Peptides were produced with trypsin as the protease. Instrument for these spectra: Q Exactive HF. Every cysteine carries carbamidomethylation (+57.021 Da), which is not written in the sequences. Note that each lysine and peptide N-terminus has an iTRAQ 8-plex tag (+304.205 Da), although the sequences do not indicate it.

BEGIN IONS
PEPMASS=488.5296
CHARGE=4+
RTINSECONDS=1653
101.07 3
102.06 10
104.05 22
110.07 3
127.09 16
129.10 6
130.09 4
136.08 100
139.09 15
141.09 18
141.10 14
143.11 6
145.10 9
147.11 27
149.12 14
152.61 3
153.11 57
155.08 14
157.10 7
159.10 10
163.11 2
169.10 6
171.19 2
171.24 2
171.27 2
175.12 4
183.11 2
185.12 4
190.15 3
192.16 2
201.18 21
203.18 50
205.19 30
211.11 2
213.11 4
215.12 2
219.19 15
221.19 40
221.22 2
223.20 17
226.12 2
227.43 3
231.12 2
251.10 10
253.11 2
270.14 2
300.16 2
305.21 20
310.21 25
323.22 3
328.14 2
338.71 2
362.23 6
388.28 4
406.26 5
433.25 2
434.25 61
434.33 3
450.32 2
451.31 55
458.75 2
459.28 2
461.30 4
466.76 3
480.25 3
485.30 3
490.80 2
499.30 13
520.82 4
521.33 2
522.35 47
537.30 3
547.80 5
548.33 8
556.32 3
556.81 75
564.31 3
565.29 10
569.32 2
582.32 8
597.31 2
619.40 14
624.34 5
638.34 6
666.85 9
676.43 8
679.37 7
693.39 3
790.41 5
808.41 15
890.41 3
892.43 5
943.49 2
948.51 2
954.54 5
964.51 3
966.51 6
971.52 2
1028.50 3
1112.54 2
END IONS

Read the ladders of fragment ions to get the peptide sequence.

The precursor is at m/z 488.5296, its charge is 4+, and its neutral mass is 1950.089 Da.

y series (read from the C-terminus; start 19.018, water plus a proton):
y1 451.31: +432.29 = K(+304.21)
y2 522.35: +71.04 = A
y3 619.40: +97.05 = P
y4 676.43: +57.03 = G
Delta (MH+ - last y): 1274.67 = residues not identified by this step

From the N-terminus, the b series, with one proton (1.007) as its origin:
b1 434.25: +433.24 = E with the terminal +304.21
b2 565.29: +131.04 = M

Joining the ladders at b 565.29 and y 676.43: 710.38 = residues not identified by this step

So far the sequence reads EM<710.38>GPAK, with masses in place of the unread parts.

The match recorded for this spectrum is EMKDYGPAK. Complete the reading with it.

The gap of 710.38 is K(itraq8)DY, calculated 710.391.
Total: 1950.101 Da calculated, 1950.089 Da from the precursor.

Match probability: 99%
Assigned peaks:
imm. Y: 136.08
b(4)++: 556.81
b(1): 434.25
y(1): 451.31
y(2): 522.35
y(3)++: 310.21
imm. M: 104.05
whole tag: 305.21
internal GP-CO: 127.09
internal GP: 155.08
y(3): 619.40
b(3)++: 499.30
b(2): 565.29
imm. E: 102.06
b(6)++: 666.85
internal KD: 548.33
y(4): 676.43
internal MKD: 679.37
internal PA: 169.10
b(5)++: 638.34
a(1): 406.26
b(4)-H2O++: 547.80
a(2): 537.30
internal GPA: 226.12
y(4)++: 338.71